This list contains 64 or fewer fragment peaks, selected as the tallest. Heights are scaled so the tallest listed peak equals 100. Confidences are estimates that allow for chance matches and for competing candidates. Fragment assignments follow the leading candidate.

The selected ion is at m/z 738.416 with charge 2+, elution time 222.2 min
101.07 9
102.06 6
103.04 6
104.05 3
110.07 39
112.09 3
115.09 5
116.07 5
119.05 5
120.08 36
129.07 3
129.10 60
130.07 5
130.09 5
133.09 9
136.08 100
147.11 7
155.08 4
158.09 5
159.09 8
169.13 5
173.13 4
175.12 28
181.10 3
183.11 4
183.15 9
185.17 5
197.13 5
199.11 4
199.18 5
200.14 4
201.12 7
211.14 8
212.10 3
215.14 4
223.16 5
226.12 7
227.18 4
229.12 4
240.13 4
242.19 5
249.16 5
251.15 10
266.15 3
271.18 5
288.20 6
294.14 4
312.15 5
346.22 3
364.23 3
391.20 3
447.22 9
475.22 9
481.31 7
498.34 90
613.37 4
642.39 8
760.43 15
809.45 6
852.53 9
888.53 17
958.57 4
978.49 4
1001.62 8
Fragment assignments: 101.07 [Q immonium] | 112.09 [R-NH3 immonium] | 120.08 [F immonium] | 136.08 [Y immonium] | 158.09 [y1-NH3] | 173.13 [internal SL-CO] | 175.12 [y1] | 183.11 [internal SL-H2O] | 183.15 [internal PL-CO] | 199.18 [internal LL-CO] | 201.12 [internal SL] | 211.14 [internal PL] | 227.18 [internal LL] | 242.19 [internal LK] | 271.18 [y2-NH3] | 288.20 [y2] | 294.14 [b3-H2O] | 312.15 [b3] | 391.20 [internal KFD] | 447.22 [a4] | 475.22 [b4] | 481.31 [y4-NH3] | 498.34 [y4] | 613.37 [y5] | 760.43 [y6] | 888.53 [y7] | 978.49 [b8] | 1001.62 [y8]
Call: (pyro)-QSLYLKFDPLLR (very high)
Modified residues: cyclisation to pyroglutamate on the N-terminus; Monoisotopic mass: 1474.8184 Da; Protein: Transforming acidic coiled-coil-containing protein 3 (TACC3, Q9Y6A5); Neutral mass: 1474.817 Da; Order not shown by the fragments: Q1-L3, P9-L10

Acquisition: The sample was prepared from Homo sapiens. The sample: material: peripheral blood mononuclear cells; treatment: untreated control; extract: cytoplasmic proteins; method: LC-MS/MS, Q Exactive. Protease: trypsin. The data were collected using HCD fragmentation.